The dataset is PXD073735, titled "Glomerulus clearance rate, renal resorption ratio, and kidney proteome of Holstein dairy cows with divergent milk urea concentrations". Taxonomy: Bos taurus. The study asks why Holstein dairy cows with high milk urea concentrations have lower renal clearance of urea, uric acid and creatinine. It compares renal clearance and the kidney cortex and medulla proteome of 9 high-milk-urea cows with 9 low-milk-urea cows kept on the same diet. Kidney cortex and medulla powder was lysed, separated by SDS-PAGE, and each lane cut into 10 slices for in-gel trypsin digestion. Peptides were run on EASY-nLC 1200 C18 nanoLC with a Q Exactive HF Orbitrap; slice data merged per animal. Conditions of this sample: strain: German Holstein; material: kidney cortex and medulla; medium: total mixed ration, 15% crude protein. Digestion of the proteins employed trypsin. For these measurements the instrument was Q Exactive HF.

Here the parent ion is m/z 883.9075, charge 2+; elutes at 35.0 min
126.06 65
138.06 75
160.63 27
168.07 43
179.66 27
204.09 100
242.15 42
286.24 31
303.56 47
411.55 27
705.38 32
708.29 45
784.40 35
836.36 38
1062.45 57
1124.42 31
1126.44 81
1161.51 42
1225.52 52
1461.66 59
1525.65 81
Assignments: b2 = 242.15, y6 = 708.29, b8 = 784.40, y7 = 836.36, y9-CH4SO = 1062.45, y9 = 1126.44, y10-CH4SO = 1161.51, y10 = 1225.52, y14-CH4SO = 1461.66, y14 = 1525.65
Best match: IQGGSVVE[+14.0157]M[+15.9949]QGDEMTR - 40%; else anything else - 60%
Neutral mass: 1765.800 Da